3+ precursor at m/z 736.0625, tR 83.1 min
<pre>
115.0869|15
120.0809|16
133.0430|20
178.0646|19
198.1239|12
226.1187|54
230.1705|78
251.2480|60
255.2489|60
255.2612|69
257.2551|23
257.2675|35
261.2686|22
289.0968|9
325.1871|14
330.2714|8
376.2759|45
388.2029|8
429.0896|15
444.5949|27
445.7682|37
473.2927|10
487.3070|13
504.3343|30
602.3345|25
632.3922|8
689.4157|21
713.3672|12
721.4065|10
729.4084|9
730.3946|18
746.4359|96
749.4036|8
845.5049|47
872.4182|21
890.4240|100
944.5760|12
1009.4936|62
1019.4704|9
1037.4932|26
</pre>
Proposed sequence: C(cam)QEK(tmt)DFPQVVGGQQK(tmt) (confidence 99%)
Modifications: carbamidomethylation on C1, a TMT 6/10/11-plex tag on K4 and a TMT 6/10/11-plex tag on K15
Molecular formula: C90[13C]8H158N24[15N]2O29S
Calculated monoisotopic mass: 2205.1618 Da
Precursor mass error: +1.8 ppm
Share of listed intensity explained: 64%
Bonds covered: 11 of 14
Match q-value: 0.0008
Protein match: Mitochondrial carrier homolog 2 (A0A3Q2E5F9)
Location: 95-109
Organism: Cyprinodon variegatus
Observed mass: 2205.166 Da
Labelled peaks: 376.2759 y1, 504.3343 y2, 632.3922 y3, 689.4157 y4, 746.4359 y5, 845.5049 y6, 944.5760 y7, 289.0968 b2, 388.2029 b4++, 890.4240 b5, 1037.4932 b6, 487.3070 y2-NH3, 729.4084 y5-NH3, 872.4182 b5-H2O, 133.0430 a1, 1009.4936 a6, 198.1239 internal-PQ-CO, 226.1187 internal-PQ, 325.1871 internal-PQV, 473.2927 internal-K(tmt)D, 602.3345 internal-EK(tmt)D, 730.3946 internal-QEK(tmt)D, 749.4036 internal-EK(tmt)DF, 120.0809 immonium F, 230.1705 tag ion

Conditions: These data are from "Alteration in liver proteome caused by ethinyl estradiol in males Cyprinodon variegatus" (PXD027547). The sample was obtained from Cyprinodon variegatus. The sample: run type: fraction series; material: liver; sex: male; TMT mix: 5 ethinyl estradiol 100 ng/L pools and 5 solvent control (DMSO) pools; time: 7 days exposure. The proteins underwent trypsin digestion. The instrument in this experiment was LTQ Orbitrap Elite.